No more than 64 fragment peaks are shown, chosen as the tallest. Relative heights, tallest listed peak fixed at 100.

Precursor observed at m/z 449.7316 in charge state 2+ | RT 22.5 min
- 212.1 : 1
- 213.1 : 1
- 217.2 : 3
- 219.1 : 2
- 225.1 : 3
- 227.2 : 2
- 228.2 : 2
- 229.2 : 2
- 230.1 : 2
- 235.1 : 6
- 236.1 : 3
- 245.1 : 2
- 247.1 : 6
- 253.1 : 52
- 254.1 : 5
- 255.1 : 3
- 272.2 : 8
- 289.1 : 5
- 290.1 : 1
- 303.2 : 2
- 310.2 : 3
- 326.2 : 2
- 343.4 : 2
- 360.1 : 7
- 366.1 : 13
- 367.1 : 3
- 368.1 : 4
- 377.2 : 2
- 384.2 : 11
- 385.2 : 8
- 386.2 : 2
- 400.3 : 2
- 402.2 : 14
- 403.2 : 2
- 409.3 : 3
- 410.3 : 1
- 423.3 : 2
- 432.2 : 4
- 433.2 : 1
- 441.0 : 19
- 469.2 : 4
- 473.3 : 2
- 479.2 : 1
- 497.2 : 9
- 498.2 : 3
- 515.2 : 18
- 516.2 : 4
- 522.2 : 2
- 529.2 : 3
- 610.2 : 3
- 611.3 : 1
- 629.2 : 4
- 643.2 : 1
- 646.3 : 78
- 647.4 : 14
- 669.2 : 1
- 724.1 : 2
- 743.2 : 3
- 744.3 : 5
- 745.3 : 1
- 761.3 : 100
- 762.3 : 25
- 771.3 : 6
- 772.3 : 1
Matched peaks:
y_2 289.1
y_3 402.2
y_4 515.2
y_5 646.3
y_6 761.3
b_2 253.1
b_4 497.2
b_5 610.2
y_2-NH3 272.2
y_5-NH3 629.2
y_6-H2O 743.2
y_6-NH3 744.3
b_2-H2O 235.1
b_3-H2O 366.1
a_2 225.1
a_4 469.2
b_3 or y_3-H2O 384.2
parent-H2O²⁺ 441.0
y_3 13C 403.2
y_4 13C 516.2
b_5 13C 611.3
y_5 13C 647.4
y_6-NH3 13C 745.3
y_6 13C 762.3
Putative peptide: HDMILNR
Estimated confidence: high
Other candidates: none in contention
Modifications: none
Formula: C37H63N13O11S
Theoretical neutral mass: 897.4491 Da
Explained intensity: 79%
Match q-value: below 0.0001
Protein match: Uncharacterized protein (zpaI, S5DTL1)
Position in protein: 83-89
Observed mass: 897.449 Da
Order taken from the database: N6-R7

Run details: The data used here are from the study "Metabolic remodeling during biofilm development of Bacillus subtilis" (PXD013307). Sample from Bacillus subtilis subsp. subtilis NCIB 3610 = ATCC 6051 = DSM 10. Digestion was done with trypsin. Dissociation method: HCD. The fragment scans are low resolution (about ±0.5 m/z).